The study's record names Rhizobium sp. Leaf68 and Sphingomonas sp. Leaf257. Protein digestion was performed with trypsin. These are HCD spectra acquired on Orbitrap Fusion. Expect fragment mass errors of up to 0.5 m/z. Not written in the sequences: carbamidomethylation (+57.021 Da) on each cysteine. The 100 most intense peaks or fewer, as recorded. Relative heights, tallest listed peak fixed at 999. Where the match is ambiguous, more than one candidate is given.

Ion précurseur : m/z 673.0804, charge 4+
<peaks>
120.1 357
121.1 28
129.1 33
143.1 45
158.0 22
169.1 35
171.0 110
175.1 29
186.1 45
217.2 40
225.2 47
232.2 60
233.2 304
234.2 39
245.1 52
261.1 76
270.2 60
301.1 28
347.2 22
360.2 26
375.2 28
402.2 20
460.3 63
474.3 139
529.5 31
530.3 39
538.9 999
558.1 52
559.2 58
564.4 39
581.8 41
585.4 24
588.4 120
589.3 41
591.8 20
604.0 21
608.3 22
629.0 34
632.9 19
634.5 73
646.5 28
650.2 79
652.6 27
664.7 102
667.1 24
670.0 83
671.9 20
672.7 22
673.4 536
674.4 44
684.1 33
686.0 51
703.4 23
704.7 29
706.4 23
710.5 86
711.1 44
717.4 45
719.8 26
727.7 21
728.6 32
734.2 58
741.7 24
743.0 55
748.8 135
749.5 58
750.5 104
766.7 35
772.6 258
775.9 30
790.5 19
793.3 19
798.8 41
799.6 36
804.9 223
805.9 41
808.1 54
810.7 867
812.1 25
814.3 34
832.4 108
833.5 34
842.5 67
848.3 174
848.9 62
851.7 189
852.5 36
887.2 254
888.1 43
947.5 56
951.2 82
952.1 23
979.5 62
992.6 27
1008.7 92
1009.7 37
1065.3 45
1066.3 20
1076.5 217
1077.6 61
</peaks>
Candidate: FLNADLDKASDENERQHFVVEGR, 0.99
Chemical formula: C115H177N35O40; Theoretical neutral mass: 2688.2892 Da; Precursor error: +1.2 ppm; Matched intensity: 35%; Bond coverage: 15 of 22; Protein: Phosphatidylserine decarboxylase proenzyme (psd, A0A7Y7UR26); Observed mass: 2688.292 Da; Order not shown by the fragments: S10-D11, E12-H17, V20-E21
Ion assignments: imm F = 120.1; y1 = 175.1; y2 = 232.2; a2 = 233.2; b2 = 261.1; a3 = 347.2; b3 = 375.2; y4 = 460.3; y5 = 559.2; y6 = 706.4; y18+++ = 710.5; y19+++ = 748.8; y12++ = 750.5; y21+++ = 810.7; y22+++ = 848.3; y14++ = 851.7; y15++ = 887.2; y16++ = 951.2; y17++ = 1008.7